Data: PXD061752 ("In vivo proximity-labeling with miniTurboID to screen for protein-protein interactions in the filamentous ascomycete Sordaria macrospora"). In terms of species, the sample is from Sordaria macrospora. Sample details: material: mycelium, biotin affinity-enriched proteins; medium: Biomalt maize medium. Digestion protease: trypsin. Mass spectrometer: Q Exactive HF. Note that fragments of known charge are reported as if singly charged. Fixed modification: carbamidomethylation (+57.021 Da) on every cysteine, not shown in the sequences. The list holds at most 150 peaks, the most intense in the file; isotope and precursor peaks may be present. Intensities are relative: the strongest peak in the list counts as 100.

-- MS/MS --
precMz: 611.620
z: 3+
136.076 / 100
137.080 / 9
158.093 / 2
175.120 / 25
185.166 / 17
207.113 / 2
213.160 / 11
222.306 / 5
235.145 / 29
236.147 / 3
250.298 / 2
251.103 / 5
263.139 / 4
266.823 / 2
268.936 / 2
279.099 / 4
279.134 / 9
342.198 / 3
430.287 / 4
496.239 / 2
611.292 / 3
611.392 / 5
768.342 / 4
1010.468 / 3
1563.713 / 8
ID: VYDYDDQFIEDVRR (prob. 60%); none of these (prob. 40%)
Neutral mass: 1831.838 Da
Annotated peaks: 175.120: y1, 430.287: y3, 263.139: b2, 158.093: y1-NH3, 235.145: a2, 251.103: int. YD-CO, 279.099: int. YD, 136.076: immonium Y, 137.080: immonium Y isotope, 236.147: a2 isotope